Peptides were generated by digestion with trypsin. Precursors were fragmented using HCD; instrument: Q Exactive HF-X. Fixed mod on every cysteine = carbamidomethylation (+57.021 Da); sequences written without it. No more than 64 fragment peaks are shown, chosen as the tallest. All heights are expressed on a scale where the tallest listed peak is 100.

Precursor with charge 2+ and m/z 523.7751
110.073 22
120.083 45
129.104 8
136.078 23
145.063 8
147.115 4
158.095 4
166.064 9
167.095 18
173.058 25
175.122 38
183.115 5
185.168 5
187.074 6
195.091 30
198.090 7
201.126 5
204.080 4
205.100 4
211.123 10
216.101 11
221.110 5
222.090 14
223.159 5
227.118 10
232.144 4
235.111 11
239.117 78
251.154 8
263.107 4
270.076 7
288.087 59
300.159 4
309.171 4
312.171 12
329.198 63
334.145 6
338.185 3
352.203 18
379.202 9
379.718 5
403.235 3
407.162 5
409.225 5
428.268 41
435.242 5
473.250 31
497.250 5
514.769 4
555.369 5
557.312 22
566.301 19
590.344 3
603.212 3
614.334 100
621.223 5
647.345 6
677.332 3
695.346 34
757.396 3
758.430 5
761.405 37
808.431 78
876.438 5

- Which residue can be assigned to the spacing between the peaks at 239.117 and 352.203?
  Here the gap is 113.086, a match for leucine or isoleucine (L/I) with its residue mass of 113.084.

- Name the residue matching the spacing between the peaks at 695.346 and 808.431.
  The gap amounts to 113.085; the matching residue is leucine or isoleucine (L/I) at residue mass 113.084.

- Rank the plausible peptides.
  1. THLEYLDR (0.99)

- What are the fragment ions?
  110.073: imm. H; 136.078: imm. Y; 158.095: y1-NH3; 175.122: y1; 211.123: a2; 221.110: b2-H2O; 239.117: b2; 352.203: b3; 379.202: b6²⁺; 403.235: y3; 473.250: y7²⁺; 514.769: precursor-H2O²⁺; 566.301: y4; 677.332: y5-H2O; 695.346: y5; 757.396: b6; 808.431: y6

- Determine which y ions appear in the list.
  y1, y3, y4, y5, y6 and y7.

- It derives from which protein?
  UDP-N-acetylglucosamine 1-carboxyvinyltransferase (murA, A0AAW8R974, Carnobacterium divergens), residues 392 to 399; number of other genes with the same peptide: 2.